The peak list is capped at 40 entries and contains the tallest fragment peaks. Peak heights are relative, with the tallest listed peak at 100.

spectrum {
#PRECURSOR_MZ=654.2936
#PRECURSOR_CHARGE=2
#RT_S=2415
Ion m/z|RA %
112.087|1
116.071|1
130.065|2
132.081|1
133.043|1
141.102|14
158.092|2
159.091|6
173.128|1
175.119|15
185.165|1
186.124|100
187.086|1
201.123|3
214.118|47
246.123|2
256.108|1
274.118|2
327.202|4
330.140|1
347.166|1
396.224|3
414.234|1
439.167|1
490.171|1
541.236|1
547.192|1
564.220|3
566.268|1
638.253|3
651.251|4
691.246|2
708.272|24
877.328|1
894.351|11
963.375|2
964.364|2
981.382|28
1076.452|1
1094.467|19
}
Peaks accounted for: 175.119 y(1); 347.166 y(3); 564.220 y(5); 651.251 y(6); 708.272 y(7); 894.351 y(8); 981.382 y(9); 1094.467 y(10); 214.118 b(2); 327.202 b(3); 414.234 b(4); 158.092 y(1)-NH3; 330.140 y(3)-NH3; 490.171 y(4)-NH3; 547.192 y(5)-NH3; 691.246 y(7)-NH3; 877.328 y(8)-NH3; 439.167 y(8)-NH3++; 963.375 y(9)-H2O; 964.364 y(9)-NH3; 1076.452 y(10)-H2O; 396.224 b(4)-H2O; 186.124 a(2); 173.128 int. IS-CO; 201.123 int. IS; 246.123 int. SW-CO; 256.108 int. SW-H2O; 274.118 int. SW; 112.087 immonium R-NH3; 133.043 immonium C(cam); 159.091 immonium W
Proposed sequence: (+57.02)-GVISWGSGC(+57.02)GDR - leaning, 70%
Measured neutral mass: 1306.573 Da

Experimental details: The sample comes from Mus musculus. The sample: strain: CD1; material: plasma; extract: heparin-bound fraction; health: normal pancreas. Protease used: trypsin. These spectra were measured on Q Exactive.